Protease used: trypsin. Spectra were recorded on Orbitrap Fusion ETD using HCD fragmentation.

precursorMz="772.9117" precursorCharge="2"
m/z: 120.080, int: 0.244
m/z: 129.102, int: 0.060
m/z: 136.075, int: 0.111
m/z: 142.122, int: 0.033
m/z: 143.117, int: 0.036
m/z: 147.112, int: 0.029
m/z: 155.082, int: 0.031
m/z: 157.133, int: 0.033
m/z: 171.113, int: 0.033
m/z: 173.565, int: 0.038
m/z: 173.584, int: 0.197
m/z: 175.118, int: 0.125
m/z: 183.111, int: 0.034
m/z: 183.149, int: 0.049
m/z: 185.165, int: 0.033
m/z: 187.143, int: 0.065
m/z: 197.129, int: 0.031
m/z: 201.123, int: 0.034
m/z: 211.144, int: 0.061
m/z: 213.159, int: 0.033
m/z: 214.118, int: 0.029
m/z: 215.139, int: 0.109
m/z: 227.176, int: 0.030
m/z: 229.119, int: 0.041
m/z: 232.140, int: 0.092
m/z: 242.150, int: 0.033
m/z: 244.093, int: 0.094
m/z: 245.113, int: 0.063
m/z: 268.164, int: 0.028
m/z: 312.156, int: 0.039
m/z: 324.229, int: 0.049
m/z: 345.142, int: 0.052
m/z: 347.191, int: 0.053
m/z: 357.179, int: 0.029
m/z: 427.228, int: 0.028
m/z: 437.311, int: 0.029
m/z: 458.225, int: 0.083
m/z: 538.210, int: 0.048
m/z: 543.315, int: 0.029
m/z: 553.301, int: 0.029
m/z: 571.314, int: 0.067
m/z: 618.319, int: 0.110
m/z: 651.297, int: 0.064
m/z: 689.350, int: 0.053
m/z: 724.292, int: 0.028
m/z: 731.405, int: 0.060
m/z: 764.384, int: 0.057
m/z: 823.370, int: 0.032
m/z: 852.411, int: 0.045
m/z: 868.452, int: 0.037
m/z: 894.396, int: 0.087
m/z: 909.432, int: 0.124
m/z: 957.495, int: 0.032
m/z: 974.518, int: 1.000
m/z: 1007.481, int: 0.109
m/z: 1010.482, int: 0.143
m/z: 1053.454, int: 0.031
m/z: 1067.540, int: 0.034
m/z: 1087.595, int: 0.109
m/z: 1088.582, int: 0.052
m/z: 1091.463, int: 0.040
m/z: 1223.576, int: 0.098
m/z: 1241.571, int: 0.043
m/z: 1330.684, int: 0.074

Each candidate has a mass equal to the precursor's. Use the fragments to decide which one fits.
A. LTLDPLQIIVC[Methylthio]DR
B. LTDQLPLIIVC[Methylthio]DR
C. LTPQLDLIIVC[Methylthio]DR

The peptide is LTDQLPLIIVC[Methylthio]DR (B).

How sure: confident, 99%
Fragment assignments: 175.118 -> y1, 187.143 -> a2, 197.129 -> b2-H2O, 215.139 -> b2, 312.156 -> b3-H2O, 324.229 -> internal LPL, 345.142 -> internal TDQ, 357.179 -> internal DQL, 437.311 -> internal LPLI, 458.225 -> b4, 538.210 -> y4, 543.315 -> a5, 553.301 -> b5-H2O, 571.314 -> b5, 651.297 -> y5, 764.384 -> y6, 957.495 -> y8-NH3, 974.518 -> y8, 1087.595 -> y9, 1330.684 -> y11